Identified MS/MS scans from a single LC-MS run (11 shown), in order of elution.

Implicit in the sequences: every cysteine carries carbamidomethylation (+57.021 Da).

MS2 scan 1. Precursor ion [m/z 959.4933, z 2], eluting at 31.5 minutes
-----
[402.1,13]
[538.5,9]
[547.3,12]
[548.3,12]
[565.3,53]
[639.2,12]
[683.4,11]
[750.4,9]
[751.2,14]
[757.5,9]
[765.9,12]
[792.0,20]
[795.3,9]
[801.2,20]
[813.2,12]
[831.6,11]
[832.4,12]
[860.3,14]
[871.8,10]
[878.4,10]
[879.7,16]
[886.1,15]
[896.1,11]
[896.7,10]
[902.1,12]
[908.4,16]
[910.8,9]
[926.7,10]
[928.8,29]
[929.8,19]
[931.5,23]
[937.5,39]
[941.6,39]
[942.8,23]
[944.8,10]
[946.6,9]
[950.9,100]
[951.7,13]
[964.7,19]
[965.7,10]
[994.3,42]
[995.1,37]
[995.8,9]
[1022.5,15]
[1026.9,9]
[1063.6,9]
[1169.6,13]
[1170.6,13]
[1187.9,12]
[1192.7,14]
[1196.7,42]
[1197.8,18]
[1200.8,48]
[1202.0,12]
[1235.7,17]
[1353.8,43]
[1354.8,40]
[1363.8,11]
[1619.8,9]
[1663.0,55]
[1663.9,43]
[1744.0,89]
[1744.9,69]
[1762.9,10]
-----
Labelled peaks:
950.9,precursor-H2O++
1744.0,b16
1744.9,b16 isotope
1663.0,y15
565.3,y4
1663.9,y15 isotope
1353.8,b13
1354.8,b13 isotope
964.7,y8
1235.7,y11
547.3,y4-H2O
1363.8,y12
683.4,b6
926.7,a9
965.7,y8 isotope
946.6,y8-H2O
1063.6,y9
538.5,b5-NH3
Peptide call: VRPTTQATVGNVEQFDR (prob. 90%)

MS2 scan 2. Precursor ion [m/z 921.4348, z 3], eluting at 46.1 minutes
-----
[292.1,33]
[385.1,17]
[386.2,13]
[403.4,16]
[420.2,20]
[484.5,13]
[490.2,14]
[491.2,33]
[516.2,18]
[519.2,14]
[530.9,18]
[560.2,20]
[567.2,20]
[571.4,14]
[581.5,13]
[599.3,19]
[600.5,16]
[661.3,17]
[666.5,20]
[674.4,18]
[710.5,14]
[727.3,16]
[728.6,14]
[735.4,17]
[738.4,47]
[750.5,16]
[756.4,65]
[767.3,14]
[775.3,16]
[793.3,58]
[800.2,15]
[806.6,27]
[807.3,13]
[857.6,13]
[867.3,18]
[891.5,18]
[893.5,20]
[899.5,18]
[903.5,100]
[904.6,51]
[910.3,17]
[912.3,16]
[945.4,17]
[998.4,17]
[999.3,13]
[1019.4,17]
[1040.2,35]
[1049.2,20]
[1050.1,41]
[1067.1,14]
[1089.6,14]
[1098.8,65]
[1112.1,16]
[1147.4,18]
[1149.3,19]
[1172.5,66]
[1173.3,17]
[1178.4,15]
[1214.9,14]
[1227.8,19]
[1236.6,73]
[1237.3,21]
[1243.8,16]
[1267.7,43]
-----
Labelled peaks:
1236.6,y25++
1172.5,y24++
1098.8,y23++
292.1,b2
491.2,b9++
1049.2,y22++
420.2,b3
567.2,b4
867.3,y26+++
661.3,b12++
998.4,y21++
945.4,y9
727.3,y7
1089.6,y11 or y23-H2O++
767.3,b6
Peptide call: YKQFVTAAAELVASHGGSMSGEHGDGR (prob. 90%)

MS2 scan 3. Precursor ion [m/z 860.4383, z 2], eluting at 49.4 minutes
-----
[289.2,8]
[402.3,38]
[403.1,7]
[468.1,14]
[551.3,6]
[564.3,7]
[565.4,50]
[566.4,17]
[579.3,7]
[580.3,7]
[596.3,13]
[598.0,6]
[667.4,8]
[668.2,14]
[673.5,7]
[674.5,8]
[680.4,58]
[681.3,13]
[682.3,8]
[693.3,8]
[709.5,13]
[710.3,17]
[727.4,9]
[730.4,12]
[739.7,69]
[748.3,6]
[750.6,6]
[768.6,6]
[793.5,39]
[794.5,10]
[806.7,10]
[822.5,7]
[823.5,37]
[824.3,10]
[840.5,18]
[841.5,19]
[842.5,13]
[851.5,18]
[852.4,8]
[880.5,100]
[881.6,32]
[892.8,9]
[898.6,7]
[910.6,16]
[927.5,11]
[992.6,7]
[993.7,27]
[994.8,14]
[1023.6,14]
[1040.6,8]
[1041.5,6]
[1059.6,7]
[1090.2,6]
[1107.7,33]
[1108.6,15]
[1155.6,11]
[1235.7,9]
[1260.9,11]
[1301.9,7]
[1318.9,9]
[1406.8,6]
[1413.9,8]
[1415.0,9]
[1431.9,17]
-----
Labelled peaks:
880.5,y7
739.7,y13++
680.4,y5
565.4,y4
793.5,y6
402.3,y3
823.5,b8-NH3
1107.7,y9
881.6,y7 isotope
993.7,y8
840.5,b8
851.5,precursor-H2O++
710.3,b7-NH3
1431.9,b13
566.4,y4 isotope
910.6,b9-NH3
1108.6,y9 isotope
1023.6,b10-NH3
468.1,b5-NH3
994.8,y8 isotope
681.3,y5 isotope
709.5,b7-H2O
596.3,b6-NH3
730.4,y13-H2O++
927.5,b9
1155.6,b11
824.3,b8-NH3 isotope
794.5,y6 isotope
1235.7,y10
727.4,b7
289.2,y2
1040.6,b10
1413.9,b13-H2O
403.1,y3 isotope
822.5,b8-H2O
1406.8,y12
Peptide call: IEAGNQNLSLDYINR (prob. 99%)

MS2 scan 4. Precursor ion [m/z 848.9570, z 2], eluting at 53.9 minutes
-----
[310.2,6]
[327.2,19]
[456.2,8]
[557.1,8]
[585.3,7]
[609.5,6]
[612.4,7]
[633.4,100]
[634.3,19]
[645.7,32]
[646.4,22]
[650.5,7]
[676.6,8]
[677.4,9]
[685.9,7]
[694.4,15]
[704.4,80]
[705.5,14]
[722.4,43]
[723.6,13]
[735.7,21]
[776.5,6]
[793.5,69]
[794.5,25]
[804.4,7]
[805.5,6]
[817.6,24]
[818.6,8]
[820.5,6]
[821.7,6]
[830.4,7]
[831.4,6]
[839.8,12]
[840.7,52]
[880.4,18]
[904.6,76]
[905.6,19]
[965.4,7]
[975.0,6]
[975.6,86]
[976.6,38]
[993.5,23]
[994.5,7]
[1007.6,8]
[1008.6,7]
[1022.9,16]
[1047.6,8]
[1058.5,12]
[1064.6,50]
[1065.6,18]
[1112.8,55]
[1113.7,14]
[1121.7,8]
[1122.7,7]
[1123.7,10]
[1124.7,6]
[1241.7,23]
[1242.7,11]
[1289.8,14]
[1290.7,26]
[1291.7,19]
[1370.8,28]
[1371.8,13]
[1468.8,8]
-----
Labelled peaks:
633.4,y5
975.6,y9
704.4,y6
904.6,y8
793.5,b7
1112.8,y10
1064.6,b10
722.4,b6
976.6,y9 isotope
1370.8,y12
1290.7,b12-H2O
794.5,b7 isotope
817.6,y7
1241.7,y11
993.5,b9
735.7,y13++
327.2,b3
634.3,y5 isotope
905.6,y8 isotope
1065.6,b10 isotope
880.4,b8
694.4,a6
1113.7,y10 isotope
1371.8,y12 isotope
723.6,b6 isotope
1242.7,y11 isotope
818.6,y7 isotope
456.2,b4
557.1,y10++
1047.6,b10-NH3
685.9,y12++
994.5,b9 isotope
612.4,y11-H2O++
585.3,b5
776.5,b7-NH3
310.2,b3-NH3
Peptide call: NLVEEHASLAPFLTR (prob. 99%)

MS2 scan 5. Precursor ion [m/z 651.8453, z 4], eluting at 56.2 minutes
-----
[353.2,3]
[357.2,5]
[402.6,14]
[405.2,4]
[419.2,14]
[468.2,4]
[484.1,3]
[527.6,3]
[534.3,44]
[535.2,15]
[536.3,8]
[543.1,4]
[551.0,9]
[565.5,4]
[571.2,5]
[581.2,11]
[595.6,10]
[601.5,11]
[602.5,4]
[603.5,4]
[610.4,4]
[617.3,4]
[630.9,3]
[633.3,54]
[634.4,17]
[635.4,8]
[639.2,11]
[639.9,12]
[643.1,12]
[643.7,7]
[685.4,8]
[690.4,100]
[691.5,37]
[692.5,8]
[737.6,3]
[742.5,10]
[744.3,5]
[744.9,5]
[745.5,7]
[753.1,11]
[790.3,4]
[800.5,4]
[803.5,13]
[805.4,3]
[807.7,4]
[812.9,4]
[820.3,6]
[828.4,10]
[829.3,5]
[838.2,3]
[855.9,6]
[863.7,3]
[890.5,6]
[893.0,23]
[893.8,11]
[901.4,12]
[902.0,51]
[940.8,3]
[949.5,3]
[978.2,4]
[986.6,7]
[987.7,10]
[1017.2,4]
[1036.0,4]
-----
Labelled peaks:
690.4,y6
633.3,y5
534.3,y4
691.5,y6 isotope
634.4,y5 isotope
535.2,y4 isotope
419.2,y3
803.5,y7
901.4,b17++
601.5,b17+++
753.1,b14++
639.2,b18+++
828.4,b16-NH3++ or b16-H2O++
551.0,y10++ or y15-H2O+++
Peptide call: QAGQMIAVHRPFPAPAELGVDMIR (prob. 90%)

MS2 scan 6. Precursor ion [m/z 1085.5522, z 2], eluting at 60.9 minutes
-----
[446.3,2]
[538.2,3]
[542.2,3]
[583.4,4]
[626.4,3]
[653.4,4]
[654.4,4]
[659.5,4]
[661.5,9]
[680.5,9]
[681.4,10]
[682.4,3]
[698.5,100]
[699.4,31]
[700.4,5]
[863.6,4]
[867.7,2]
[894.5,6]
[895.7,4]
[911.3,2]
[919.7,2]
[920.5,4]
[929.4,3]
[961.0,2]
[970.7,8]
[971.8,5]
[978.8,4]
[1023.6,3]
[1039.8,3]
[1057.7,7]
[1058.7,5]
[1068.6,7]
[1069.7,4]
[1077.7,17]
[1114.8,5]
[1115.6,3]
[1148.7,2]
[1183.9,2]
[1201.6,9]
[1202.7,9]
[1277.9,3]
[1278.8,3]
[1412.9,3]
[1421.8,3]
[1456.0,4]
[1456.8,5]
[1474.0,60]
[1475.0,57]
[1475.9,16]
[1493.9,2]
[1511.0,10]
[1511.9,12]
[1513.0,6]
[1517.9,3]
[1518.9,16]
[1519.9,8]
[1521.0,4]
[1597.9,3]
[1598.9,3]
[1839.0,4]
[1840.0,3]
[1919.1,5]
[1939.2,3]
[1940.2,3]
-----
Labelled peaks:
970.7,y18++
863.6,y16++
1839.0,y17
1597.9,y15
929.4,b8
Peptide call: ETTIQWIGDGDPDGVAALRR (prob. 90%)

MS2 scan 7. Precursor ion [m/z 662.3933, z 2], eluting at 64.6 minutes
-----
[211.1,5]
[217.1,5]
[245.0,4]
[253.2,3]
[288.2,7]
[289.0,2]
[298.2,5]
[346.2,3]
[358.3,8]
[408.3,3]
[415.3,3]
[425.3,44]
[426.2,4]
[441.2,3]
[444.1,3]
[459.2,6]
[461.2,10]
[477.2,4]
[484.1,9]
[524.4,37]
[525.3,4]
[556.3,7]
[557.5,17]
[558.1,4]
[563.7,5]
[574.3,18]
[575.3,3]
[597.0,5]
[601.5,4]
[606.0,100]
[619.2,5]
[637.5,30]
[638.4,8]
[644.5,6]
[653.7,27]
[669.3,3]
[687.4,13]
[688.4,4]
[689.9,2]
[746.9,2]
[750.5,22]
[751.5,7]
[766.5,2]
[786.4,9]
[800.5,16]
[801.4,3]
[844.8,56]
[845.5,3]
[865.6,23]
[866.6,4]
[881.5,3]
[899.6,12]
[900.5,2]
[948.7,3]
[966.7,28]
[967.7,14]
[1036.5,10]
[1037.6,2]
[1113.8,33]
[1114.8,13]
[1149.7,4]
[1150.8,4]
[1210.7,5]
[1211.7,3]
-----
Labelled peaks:
606.0,y10++
425.3,y3
524.4,y4
1113.8,y9
637.5,y5
966.7,y8
653.7,precursor-H2O++
865.6,y7
750.5,y6
574.3,b5
557.5,y9++
800.5,b7
967.7,y8 isotope
687.4,b6
1114.8,y9 isotope
899.6,b8
1036.5,b9
484.1,y8++
638.4,y5 isotope
358.3,b3
288.2,y2
556.3,b5-H2O
751.5,y6 isotope
459.2,b4
211.1,b2
1210.7,y10
866.6,y7 isotope
426.2,y3 isotope
688.4,b6 isotope
525.3,y4 isotope
1149.7,b10
801.4,b7 isotope
575.3,b5 isotope
408.3,y3-NH3
881.5,b8-H2O
669.3,b6-H2O
1211.7,y10 isotope
1037.6,b9 isotope
900.5,b8 isotope
Peptide call: IPFTDILVHLR (prob. 99%)

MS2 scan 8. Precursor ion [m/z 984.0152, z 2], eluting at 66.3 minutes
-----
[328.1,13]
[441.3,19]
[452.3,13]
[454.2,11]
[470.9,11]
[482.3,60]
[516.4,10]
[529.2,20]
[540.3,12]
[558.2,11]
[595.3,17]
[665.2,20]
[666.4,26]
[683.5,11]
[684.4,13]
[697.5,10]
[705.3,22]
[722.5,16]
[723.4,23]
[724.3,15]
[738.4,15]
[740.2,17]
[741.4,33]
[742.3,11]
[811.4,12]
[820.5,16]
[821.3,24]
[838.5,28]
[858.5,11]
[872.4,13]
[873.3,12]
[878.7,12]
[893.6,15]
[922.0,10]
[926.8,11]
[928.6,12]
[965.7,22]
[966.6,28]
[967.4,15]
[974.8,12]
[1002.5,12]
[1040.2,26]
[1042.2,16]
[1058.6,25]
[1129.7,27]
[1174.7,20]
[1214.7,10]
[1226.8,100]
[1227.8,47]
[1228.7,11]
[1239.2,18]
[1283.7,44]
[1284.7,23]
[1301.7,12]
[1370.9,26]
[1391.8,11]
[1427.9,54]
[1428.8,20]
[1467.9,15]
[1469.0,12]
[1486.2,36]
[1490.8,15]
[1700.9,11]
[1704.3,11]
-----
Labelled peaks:
1226.8,y12
482.3,y4
1427.9,y15
1227.8,y12 isotope
1283.7,y13
741.4,b8
838.5,y8 or b9
966.6,b11
1129.7,b12 or y11
666.4,y6 or b7-H2O
1058.6,y10
1284.7,y13 isotope
1428.8,y15 isotope
441.3,b4
595.3,y5
1467.9,b16-H2O
684.4,b7
328.1,b3
1469.0,b16-H2O isotope
1301.7,b14
540.3,b5
742.3,b8 isotope
926.8,y19++
Peptide call: DVIIVGSGPAGYTAAIYSGR (prob. 99%)

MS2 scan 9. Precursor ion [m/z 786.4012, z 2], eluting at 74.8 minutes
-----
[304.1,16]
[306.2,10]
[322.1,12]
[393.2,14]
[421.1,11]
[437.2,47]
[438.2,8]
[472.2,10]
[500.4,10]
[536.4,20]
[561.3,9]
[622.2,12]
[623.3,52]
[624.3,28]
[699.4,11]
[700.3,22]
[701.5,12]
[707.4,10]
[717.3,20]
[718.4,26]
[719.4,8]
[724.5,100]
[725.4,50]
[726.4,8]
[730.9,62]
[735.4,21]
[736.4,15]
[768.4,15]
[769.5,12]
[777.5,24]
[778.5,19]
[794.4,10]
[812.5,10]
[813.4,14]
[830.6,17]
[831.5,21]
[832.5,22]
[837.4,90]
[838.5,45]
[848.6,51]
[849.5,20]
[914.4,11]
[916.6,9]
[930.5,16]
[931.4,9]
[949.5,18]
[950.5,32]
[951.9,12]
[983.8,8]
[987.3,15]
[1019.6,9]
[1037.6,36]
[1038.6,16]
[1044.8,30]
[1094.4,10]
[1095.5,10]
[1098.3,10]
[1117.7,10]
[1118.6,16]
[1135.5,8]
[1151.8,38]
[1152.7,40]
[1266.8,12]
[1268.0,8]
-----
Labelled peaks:
724.5,y6
837.4,y7
623.3,y5
848.6,b8
725.4,y6 isotope
437.2,y3
838.5,y7 isotope
1151.8,y10
1037.6,y9
950.5,y8
718.4,b7-NH3
777.5,precursor-H2O++
735.4,b7
831.5,b8-NH3
717.3,b7-H2O
849.5,b8 isotope
536.4,y4
949.5,b9
1118.6,b11-NH3
304.1,b3-H2O
1038.6,y9 isotope
393.2,a4
322.1,b3
1266.8,b12
622.2,b6
421.1,b4
699.4,y12++
306.2,y2
707.4,y6-NH3 or a7
1019.6,b10-NH3 or y9-H2O
438.2,y3 isotope
1135.5,b11
1268.0,b12 isotope
719.4,b7-NH3 isotope
Peptide call: SSFVNSLITSVMMR (prob. 99%)

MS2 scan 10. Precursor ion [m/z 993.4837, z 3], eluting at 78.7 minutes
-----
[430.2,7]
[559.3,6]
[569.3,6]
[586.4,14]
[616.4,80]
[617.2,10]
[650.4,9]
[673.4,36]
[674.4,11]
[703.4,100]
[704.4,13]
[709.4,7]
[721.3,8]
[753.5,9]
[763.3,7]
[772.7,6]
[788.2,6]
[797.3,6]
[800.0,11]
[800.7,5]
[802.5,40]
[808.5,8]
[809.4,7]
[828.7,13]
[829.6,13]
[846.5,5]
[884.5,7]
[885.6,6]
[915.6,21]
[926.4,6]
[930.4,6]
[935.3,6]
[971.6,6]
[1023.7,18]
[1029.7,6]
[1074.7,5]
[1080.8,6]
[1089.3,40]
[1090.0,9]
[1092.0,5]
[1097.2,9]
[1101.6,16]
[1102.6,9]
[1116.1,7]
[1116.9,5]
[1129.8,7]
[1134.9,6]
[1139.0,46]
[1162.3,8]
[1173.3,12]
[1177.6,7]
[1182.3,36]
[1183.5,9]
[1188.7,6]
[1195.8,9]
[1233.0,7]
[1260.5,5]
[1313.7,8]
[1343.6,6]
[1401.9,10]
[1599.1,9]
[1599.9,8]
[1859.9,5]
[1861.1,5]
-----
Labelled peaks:
703.4,y7
616.4,y6
1139.0,b21++
802.5,y8
1089.3,b20++
1182.3,b22++
915.6,y9
1023.7,b19-H2O++
1101.6,y10
704.4,y7 isotope
1173.3,b22-H2O++
617.2,y6 isotope
1102.6,y10 isotope
709.4,b6
1129.8,b21-H2O++
1188.7,y11
930.4,b18-H2O++
1859.9,b18-H2O
Peptide call: TYTMPDPGEGLTEAEVVSWLVSPGDTVK (prob. 90%)

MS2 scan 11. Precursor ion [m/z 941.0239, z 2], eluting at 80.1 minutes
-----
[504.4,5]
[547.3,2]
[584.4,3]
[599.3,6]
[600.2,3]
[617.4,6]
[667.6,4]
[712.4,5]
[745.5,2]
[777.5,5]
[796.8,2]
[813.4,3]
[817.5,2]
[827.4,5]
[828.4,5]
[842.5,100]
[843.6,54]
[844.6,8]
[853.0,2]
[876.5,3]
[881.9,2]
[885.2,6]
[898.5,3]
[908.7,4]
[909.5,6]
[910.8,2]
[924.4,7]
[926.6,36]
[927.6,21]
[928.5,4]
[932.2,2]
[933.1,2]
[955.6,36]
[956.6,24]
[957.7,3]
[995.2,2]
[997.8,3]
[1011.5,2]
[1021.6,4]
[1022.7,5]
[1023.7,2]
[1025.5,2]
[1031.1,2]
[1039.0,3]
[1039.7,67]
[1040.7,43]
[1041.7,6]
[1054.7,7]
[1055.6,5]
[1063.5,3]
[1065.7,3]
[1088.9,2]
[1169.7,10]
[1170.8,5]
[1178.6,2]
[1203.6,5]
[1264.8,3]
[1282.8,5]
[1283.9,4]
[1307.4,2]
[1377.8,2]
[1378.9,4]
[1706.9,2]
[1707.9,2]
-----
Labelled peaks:
842.5,y8
1039.7,b9
843.6,y8 isotope
1040.7,b9 isotope
926.6,b8
955.6,y9
956.6,y9 isotope
927.6,b8 isotope
1169.7,y11
1054.7,y10
617.4,y5
599.3,b5
909.5,b8-NH3
712.4,b6
1170.8,y11 isotope
1282.8,y12
504.4,y4
827.4,b7
1055.6,y10 isotope
1022.7,b9-NH3
1378.9,y13-NH3
1283.9,y12 isotope
1021.6,b9-H2O
908.7,b8-H2O
600.2,b5 isotope
898.5,a8
1023.7,b9-NH3 isotope
1706.9,b16
932.2,precursor-H2O++
1707.9,b16 isotope
745.5,y7
Peptide call: DIEQLLDVLPGAIETVR (prob. 99%)

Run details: Sample origin: Cutibacterium granulosum DSM 20700. The proteins had been digested by trypsin. Acquired on Orbitrap Fusion Lumos with CID. The fragment scans are low resolution (about ±0.5 m/z).